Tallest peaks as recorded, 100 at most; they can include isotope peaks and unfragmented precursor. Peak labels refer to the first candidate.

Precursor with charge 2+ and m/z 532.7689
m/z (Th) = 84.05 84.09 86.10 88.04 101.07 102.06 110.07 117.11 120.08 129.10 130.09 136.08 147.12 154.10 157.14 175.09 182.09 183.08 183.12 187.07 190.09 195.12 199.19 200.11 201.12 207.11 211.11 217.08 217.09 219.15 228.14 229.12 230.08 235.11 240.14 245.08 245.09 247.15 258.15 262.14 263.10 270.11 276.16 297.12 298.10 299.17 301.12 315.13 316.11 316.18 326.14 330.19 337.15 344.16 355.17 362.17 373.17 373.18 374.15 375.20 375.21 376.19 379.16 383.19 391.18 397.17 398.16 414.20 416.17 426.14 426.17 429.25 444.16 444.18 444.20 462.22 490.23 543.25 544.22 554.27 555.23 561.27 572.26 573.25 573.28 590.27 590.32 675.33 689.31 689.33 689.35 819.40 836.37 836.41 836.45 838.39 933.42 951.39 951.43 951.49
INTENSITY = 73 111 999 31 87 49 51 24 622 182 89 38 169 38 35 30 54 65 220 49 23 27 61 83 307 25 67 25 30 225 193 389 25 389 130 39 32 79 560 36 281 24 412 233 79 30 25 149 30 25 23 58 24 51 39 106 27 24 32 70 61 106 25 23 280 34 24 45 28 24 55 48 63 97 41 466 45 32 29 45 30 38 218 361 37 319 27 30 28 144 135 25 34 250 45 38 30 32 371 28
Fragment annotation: 147.12 is y1; 276.16 is y2; 391.18 is y3; 462.22 is y4; 590.27 is y5; 689.35 is y6; 836.41 is y7; 951.43 is y8; 229.12 is b2; 376.19 is b3; 258.15 is y2-H2O; 373.17 is y3-H2O; 374.15 is y3-NH3; 444.20 is y4-H2O; 572.26 is y5-H2O; 573.25 is y5-NH3; 819.40 is y7-NH3; 933.42 is y8-H2O; 211.11 is b2-H2O; 201.12 is a2; 187.07 is internal AD; 228.14 is internal VQ; 245.08 is internal DE; 263.10 is internal DF; 315.13 is internal QAD; 316.11 is internal ADE; 362.17 is internal DFV; 414.20 is internal VQAD; 490.23 is internal DFVQ; 102.06 is Imm-E; 120.08 is Imm-F
Likeliest peptide: IDFVQADEK (high)
Modifications: none
Theoretical neutral mass: 1063.5186 Da
Error: +4.4 ppm
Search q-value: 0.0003
Precursor neutral mass: 1063.523 Da

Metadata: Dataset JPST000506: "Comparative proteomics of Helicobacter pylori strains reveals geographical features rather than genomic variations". Experimental condition: organism: Helicobacter pylori. Digestion: trypsin.